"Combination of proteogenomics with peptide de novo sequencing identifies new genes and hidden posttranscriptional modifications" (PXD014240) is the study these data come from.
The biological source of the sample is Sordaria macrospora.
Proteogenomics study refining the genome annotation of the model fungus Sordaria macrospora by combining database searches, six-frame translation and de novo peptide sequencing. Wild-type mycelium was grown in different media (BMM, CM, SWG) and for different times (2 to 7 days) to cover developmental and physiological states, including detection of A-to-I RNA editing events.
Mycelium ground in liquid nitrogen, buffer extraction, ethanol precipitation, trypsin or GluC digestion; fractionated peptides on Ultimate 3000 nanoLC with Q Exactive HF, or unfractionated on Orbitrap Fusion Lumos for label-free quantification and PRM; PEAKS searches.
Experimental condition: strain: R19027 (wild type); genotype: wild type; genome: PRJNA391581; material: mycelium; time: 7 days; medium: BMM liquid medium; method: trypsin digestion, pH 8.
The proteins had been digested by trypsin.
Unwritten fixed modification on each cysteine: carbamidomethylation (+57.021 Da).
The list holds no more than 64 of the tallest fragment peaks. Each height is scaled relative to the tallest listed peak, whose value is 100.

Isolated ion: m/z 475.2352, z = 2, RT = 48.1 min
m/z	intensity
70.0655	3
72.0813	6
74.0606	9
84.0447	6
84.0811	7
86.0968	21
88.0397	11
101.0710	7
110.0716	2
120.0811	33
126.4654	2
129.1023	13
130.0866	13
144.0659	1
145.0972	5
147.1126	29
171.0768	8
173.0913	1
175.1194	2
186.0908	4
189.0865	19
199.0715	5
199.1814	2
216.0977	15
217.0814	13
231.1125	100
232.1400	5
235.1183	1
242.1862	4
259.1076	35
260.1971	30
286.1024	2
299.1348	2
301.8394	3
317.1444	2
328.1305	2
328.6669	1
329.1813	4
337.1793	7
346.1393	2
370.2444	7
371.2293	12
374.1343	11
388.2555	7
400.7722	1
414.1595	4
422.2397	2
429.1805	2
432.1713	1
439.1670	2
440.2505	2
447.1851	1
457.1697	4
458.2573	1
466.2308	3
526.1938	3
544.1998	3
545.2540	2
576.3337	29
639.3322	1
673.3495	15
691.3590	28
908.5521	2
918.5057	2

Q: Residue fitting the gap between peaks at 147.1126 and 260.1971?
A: The step is 113.0845; leucine or isoleucine (L/I) has residue mass 113.0841 and matches it.

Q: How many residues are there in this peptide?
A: 8 amino acid residues.

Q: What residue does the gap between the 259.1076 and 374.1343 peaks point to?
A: Delta = 115.0267; match: aspartate (D) (residue mass 115.0269).

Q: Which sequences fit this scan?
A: [Gln->pyro-Glu]-QFDTSQLK - 99%

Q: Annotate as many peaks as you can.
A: y1 = 147.1126, y2 = 260.1971, y3 = 388.2555, y5 = 576.3337, y6 = 691.3590, b2 = 259.1076, b3 = 374.1343, y1-H2O = 129.1023, y1-NH3 = 130.0866, y2-H2O = 242.1862, y3-H2O = 370.2444, y3-NH3 = 371.2293, y4-NH3 = 458.2573, y6-H2O = 673.3495, y6-H2O++ = 337.1793, b4-H2O = 457.1697, b5-H2O = 544.1998, a1 = 84.0447, a2 = 231.1125, a3 = 346.1393, parent-H2O++ = 466.2308, int. TS-H2O = 171.0768, int. TS = 189.0865, int. DT-H2O = 199.0715, int. SQ = 216.0977, int. DT = 217.0814, int. TSQ-H2O = 299.1348, int. TSQ = 317.1444, int. SQL = 329.1813, int. DTSQ = 432.1713, immonium T = 74.0606, immonium K-NH3 = 84.0811, immonium L/I = 86.0968, immonium D = 88.0397, immonium Q = 101.0710, immonium F = 120.0811

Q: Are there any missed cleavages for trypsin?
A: Zero missed sites.